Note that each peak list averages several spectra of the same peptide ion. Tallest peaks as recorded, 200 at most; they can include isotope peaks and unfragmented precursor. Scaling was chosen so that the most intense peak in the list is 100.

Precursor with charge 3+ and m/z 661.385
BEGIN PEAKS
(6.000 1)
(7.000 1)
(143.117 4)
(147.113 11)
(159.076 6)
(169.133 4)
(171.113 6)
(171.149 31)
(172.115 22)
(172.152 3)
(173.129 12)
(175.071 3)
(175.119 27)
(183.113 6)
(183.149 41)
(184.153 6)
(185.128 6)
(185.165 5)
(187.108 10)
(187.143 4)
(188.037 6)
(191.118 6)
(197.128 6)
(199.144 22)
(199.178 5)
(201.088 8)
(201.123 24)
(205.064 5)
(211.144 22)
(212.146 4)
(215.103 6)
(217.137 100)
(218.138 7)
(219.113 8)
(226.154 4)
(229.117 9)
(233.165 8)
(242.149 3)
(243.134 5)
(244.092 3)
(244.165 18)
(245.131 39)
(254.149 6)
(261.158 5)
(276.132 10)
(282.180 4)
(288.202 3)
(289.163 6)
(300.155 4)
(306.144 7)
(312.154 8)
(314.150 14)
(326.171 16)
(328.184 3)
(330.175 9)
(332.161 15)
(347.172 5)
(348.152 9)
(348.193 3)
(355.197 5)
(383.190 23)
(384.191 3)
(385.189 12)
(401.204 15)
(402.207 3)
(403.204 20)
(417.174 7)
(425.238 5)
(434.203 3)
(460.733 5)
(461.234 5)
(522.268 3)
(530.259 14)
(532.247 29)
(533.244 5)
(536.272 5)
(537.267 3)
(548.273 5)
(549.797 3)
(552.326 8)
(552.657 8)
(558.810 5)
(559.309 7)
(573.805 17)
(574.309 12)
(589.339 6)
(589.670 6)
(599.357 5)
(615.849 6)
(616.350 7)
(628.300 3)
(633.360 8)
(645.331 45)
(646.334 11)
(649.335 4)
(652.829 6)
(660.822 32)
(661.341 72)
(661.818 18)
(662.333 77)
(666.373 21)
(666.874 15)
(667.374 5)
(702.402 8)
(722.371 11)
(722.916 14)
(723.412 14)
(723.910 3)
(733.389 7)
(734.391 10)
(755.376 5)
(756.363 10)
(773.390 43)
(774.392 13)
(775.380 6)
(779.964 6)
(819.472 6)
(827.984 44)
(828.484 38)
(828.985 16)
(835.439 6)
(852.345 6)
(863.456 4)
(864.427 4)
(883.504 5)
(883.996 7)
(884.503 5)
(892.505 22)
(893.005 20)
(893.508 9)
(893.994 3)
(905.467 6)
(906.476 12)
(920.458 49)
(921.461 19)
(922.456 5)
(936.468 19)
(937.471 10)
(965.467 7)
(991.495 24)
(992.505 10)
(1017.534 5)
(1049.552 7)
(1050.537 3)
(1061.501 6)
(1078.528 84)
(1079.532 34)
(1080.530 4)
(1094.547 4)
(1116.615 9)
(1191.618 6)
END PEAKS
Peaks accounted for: 827.984: y15^2, 828.484: y15^2 13C, 171.149: a2, 175.119: y1, 199.144: b2, 892.505: y16^2, 666.373: y12^2, 893.005: y16^2 13C, 828.985: y15^2 13C2, 666.874: y12^2 13C, 722.916: y13^2, 723.412: y13^2 13C, 893.508: y16^2 13C2, 552.326: y15^3, 702.402: y6, 552.657: y15^3 13C, 616.350: y11^2 13C, 559.309: y10^2, 883.996: y16-NH3^2, 819.472: y15-NH3^2, 615.849: y11^2, 667.374: y12^2 13C2, 884.503: y16-NH3^2 13C, 883.504: y16-H2O^2, 425.238: b4, 328.184: b3, 723.910: y13^2 13C2, 172.152: a2 13C
First choice: VVEPLITLAKTDSVANRR (prob. 0.99)
Elemental formula: C86H152N26O27
Monoisotopic mass: 1981.1320 Da
Explained intensity: 20%
Species: Escherichia coli
Residues whose order the peaks leave open: A9-D12, S13-R17

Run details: Sampled organism(s): Escherichia coli. Fragmentation was done with HCD.